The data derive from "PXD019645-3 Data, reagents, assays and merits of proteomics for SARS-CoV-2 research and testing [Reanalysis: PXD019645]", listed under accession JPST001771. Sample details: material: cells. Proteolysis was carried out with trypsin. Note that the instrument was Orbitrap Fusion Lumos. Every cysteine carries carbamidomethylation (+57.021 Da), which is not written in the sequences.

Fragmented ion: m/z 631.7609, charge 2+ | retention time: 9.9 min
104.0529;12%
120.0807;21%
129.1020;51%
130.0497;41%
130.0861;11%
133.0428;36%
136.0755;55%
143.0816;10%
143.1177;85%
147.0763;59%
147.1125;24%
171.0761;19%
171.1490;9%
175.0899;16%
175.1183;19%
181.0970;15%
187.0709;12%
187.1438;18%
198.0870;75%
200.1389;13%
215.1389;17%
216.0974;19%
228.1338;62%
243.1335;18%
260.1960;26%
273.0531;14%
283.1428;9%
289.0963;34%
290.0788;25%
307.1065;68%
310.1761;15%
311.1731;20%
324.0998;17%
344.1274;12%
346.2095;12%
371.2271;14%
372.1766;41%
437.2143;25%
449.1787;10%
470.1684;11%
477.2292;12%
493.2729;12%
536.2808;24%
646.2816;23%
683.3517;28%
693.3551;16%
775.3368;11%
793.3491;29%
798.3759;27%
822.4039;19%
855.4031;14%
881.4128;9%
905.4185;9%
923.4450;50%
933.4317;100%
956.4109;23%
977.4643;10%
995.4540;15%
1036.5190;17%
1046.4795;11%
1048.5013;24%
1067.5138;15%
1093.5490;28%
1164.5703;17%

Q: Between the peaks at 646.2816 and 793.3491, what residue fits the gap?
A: Subtraction gives 147.0675, which matches the residue mass of phenylalanine (F) (147.0684).

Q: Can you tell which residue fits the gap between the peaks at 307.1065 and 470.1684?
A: The peaks are 163.0619 apart, matching tyrosine (Y) with residue mass 163.0633.

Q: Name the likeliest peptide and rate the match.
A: TDKWDFYCQ (confidence 99%)

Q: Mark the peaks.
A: 147.0763 -> y1, 307.1065 -> y2, 470.1684 -> y3, 646.2816 -> b5, 793.3491 -> b6, 956.4109 -> b7, 130.0497 -> y1-NH3, 289.0963 -> y2-H2O, 290.0788 -> y2-NH3, 775.3368 -> b6-H2O, 449.1787 -> int WDF, 120.0807 -> imm. F, 133.0428 -> imm. C(cam), 136.0755 -> imm. Y

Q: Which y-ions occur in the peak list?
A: y1, y2 and y3.

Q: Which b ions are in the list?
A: b5, b6 and b7.